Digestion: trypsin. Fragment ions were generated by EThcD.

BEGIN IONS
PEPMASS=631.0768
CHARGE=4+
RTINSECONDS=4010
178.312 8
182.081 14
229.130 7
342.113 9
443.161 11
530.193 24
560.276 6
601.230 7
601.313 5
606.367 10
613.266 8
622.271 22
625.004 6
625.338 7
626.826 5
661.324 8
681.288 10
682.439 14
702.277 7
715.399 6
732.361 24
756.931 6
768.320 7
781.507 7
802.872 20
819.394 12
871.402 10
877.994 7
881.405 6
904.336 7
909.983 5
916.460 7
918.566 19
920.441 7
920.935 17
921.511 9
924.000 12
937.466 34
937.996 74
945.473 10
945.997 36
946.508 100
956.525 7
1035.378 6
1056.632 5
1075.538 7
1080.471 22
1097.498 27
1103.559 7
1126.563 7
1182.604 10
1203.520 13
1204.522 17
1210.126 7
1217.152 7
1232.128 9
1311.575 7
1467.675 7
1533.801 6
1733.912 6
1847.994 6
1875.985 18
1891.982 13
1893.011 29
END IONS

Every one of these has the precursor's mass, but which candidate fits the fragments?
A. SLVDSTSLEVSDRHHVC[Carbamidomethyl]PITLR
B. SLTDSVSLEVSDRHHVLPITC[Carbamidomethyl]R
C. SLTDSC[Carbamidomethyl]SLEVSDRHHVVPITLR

(C)

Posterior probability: 99%
Fragment assignments:
| m/z | ion |
|---|---|
| 606.367 | z10^2 |
| 626.826 | parent-17^4 |
| 681.288 | c6 |
| 682.439 | z6 |
| 715.399 | y12^2 |
| 756.931 | z13^2 |
| 768.320 | c7 |
| 781.507 | z7 |
| 802.872 | c14^2 |
| 871.402 | c15^2 |
| 877.994 | z15^2 |
| 881.405 | c8 |
| 918.566 | z8 |
| 920.935 | c16^2 |
| 921.511 | z16^2 |
| 1056.632 | z9+1 |
| 1075.538 | c19^2 |
| 1182.604 | c21^2 |
| 1311.575 | c12 |
| 1467.675 | c13 |